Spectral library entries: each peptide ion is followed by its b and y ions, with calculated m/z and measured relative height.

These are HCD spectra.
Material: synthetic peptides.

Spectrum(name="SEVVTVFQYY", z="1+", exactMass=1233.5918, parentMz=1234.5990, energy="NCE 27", mz=[182.081, 217.082, 316.150, 345.145, 415.219, 473.203, 516.266, 615.335, 620.271, 762.403], abundance=[0.16, 0.20, 1.00, 0.45, 0.61, 0.16, 0.84, 0.52, 0.30, 0.30], assignment=["y1", "b2", "b3", "y2", "b4", "y3", "b5", "b6", "y4", "b7"])

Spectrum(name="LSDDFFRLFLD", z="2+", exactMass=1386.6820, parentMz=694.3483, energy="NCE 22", mz=[134.045, 201.123, 247.129, 316.150, 394.197, 431.177, 497.753, 507.281, 571.287, 578.246, 627.830, 637.806, 663.382, 725.314, 810.451, 881.415, 957.519, 994.499, 1072.546, 1141.568, 1187.573, 1274.605], abundance=[0.10, 0.46, 1.00, 0.12, 0.14, 0.22, 0.13, 0.11, 0.89, 0.19, 0.81, 0.20, 0.35, 0.09, 0.43, 0.22, 0.26, 0.33, 0.25, 0.97, 0.65, 0.29], assignment=["y1", "b2", "y2", "b3", "y3", "b4", "b8^2", "y4", "b9^2", "b5", "b10^2", "y10^2", "y5", "b6", "y6", "b7", "y7", "b8", "y8", "b9", "y9", "y10"])

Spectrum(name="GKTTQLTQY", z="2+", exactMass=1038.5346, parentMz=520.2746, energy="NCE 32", mz=[182.081, 186.124, 258.642, 287.171, 310.140, 315.184, 365.708, 388.219, 411.187, 516.278, 524.271, 629.362, 652.330, 730.409, 858.468], abundance=[1.00, 0.37, 0.03, 0.12, 0.24, 0.01, 0.09, 0.11, 0.11, 0.38, 0.03, 0.40, 0.01, 0.21, 0.16], assignment=["y1", "b2", "b5^2", "b3", "y2", "b6^2", "b7^2", "b4", "y3", "b5", "y4", "b6", "y5", "b7", "b8"])

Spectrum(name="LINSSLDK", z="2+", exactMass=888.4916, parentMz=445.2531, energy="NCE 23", mz=[227.175, 262.140, 341.218, 388.711, 462.256, 549.288, 663.331, 776.415], abundance=[0.27, 0.02, 0.03, 0.03, 0.02, 0.07, 1.00, 0.12], assignment=["b2", "y2", "b3", "y7^2", "y4", "y5", "y6", "y7"])

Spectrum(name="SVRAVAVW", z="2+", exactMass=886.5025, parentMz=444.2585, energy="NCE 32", mz=[205.097, 304.166, 343.209, 414.246, 513.314, 584.352, 683.420, 701.409], abundance=[0.53, 0.05, 0.05, 0.04, 0.13, 1.00, 0.77, 0.02], assignment=["y1", "y2", "b3", "b4", "b5", "b6", "b7", "y6"])

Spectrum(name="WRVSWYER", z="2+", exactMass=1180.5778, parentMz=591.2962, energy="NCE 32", mz=[175.119, 304.162, 343.188, 358.187, 442.256, 467.225, 498.257, 529.288, 653.304, 715.367, 740.336, 839.405, 878.431, 1007.473], abundance=[1.00, 0.06, 0.25, 0.02, 0.04, 0.08, 0.13, 0.07, 0.10, 0.24, 0.35, 0.78, 0.30, 0.56], assignment=["y1", "y2", "b2", "b5^2", "b3", "y3", "y7^2", "b4", "y4", "b5", "y5", "y6", "b6", "b7"])

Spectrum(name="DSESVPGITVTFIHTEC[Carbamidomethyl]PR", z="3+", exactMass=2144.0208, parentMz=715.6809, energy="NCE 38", mz=[175.119, 203.066, 272.172, 332.109, 400.179, 419.141, 432.202, 456.721, 530.256, 561.245, 580.779, 630.314, 662.293, 680.838, 737.380, 765.890, 799.352, 814.417, 912.436, 1059.504, 1160.552, 1259.620, 1360.668, 1530.773], abundance=[0.11, 0.53, 0.22, 0.19, 0.11, 0.19, 0.25, 0.02, 0.06, 0.13, 0.10, 0.04, 0.46, 0.10, 0.02, 0.05, 1.00, 0.16, 0.56, 0.54, 0.94, 0.32, 0.32, 0.04], assignment=["y1", "b2", "y2", "b3", "y6^2", "b4", "y3", "y7^2", "y8^2", "y4", "y9^2", "y10^2", "y5", "y11^2", "y12^2", "y13^2", "y6", "y14^2", "y7", "y8", "y9", "y10", "y11", "y13"])

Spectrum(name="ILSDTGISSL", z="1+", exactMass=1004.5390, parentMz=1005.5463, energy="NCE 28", mz=[219.134, 227.175, 306.166, 314.207, 419.250, 476.271, 530.282, 577.319, 587.304, 692.346, 700.388, 779.378, 787.420, 874.452, 892.462], abundance=[0.04, 0.11, 0.10, 0.05, 0.02, 0.05, 0.14, 0.13, 1.00, 0.03, 0.42, 0.08, 0.14, 0.08, 0.03], assignment=["y2", "b2", "y3", "b3", "y4", "y5", "b5", "y6", "b6", "y7", "b7", "y8", "b8", "b9", "y9"])

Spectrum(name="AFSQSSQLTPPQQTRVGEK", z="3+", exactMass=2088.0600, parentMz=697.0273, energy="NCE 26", mz=[219.113, 306.145, 434.203, 521.235, 521.786, 570.312, 620.836, 677.378, 736.326, 741.407, 784.923, 828.439, 849.410, 892.469, 935.984, 950.458, 1009.519, 1042.564, 1139.617, 1240.664, 1353.749], abundance=[0.23, 0.05, 0.02, 0.03, 0.04, 1.00, 0.32, 0.17, 0.01, 0.17, 0.37, 0.75, 0.03, 0.16, 0.96, 0.02, 0.02, 0.05, 0.36, 0.06, 0.01], assignment=["b2", "b3", "b4", "b5", "y9^2", "y10^2", "y11^2", "y12^2", "b7", "y13^2", "y14^2", "y15^2", "b8", "y16^2", "y17^2", "b9", "y18^2", "y9", "y10", "y11", "y12"])

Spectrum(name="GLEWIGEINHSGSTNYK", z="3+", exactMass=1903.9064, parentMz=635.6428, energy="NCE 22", mz=[147.113, 171.113, 300.155, 447.209, 486.235, 504.231, 560.773, 599.319, 625.294, 653.805, 669.320, 710.347, 756.352, 803.386, 867.908], abundance=[0.02, 0.20, 0.16, 0.02, 0.12, 0.03, 0.07, 0.12, 0.07, 1.00, 0.01, 0.50, 0.02, 0.60, 0.33], assignment=["y1", "b2", "b3", "y8^2", "b4", "y9^2", "y10^2", "b5", "y11^2", "y12^2", "y6", "y13^2", "y7", "y14^2", "y15^2"])

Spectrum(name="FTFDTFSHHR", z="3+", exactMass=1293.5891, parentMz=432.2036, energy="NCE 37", mz=[175.119, 225.122, 249.123, 268.638, 312.178, 342.172, 392.696, 449.237, 450.210, 523.744, 536.269, 574.268, 683.337, 784.385, 846.367, 899.412, 1046.480], abundance=[0.90, 0.11, 0.31, 0.15, 0.62, 0.15, 0.15, 0.44, 0.09, 0.03, 1.00, 0.01, 0.54, 0.46, 0.01, 0.52, 0.02], assignment=["y1", "y3^2", "b2", "y4^2", "y2", "y5^2", "y6^2", "y3", "y7^2", "y8^2", "y4", "y9^2", "y5", "y6", "b7", "y7", "y8"])